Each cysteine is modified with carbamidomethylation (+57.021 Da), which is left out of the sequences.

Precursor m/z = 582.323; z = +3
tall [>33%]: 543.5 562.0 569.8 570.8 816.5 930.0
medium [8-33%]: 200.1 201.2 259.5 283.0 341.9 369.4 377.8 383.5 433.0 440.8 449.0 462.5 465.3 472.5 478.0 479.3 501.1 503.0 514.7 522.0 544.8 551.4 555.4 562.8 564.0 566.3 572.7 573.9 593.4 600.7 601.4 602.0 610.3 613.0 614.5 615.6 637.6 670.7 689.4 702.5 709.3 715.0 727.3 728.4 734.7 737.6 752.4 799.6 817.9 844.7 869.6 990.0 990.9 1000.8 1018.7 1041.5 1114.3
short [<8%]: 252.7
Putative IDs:
  IKDKLEAMTTAAPVEK 99%
Mods: none
Formula: C76H133N19O25S
Calculated mass: 1743.9441 Da
Cleavages seen: 4 of 15
Protein match: Poly(Hydroxyalcanoate) granule associated protein (Phasin) (FXB42_01110, A0A5D0WVH5)
Position in protein: 95-110
Peak identities: 465.3 b8++ or y9-H2O++, 472.5 y4+, 543.5 y5+, 602.0 b11++, 614.5 y6+, 615.6 y6+ iso1, 637.6 b12++, 816.5 y8+ or y15++, 1018.7 y10+

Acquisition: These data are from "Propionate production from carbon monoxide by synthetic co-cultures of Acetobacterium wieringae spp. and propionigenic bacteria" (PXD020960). Organisms in this study: Acetobacterium wieringae and Anaerotignum neopropionicum DSM 3847. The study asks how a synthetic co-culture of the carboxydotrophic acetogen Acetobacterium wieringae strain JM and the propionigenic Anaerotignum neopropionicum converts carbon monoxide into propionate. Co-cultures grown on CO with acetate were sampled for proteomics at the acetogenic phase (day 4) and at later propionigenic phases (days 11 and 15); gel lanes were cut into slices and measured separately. Recorded for this sample: strain: Acetobacterium wieringae strain JM + Anaerotignum neopropionicum DSM 3847; material: cell pellet; treatment: carbon monoxide with 20 mM acetate; medium: basal medium with 1 mM formate, 0.1 g/L yeast extract, 20 mM acetate, CO/N2/CO2 (50:30:20) headspace; time: day 15; extract: SDS lysate, in-gel trypsin digest; fraction: gel slice 4. Proteins were subjected to digestion with trypsin. The peptide ions were fragmented by CID; the mass spectrometer was LTQ Orbitrap. Expect fragment mass errors of up to 0.5 m/z.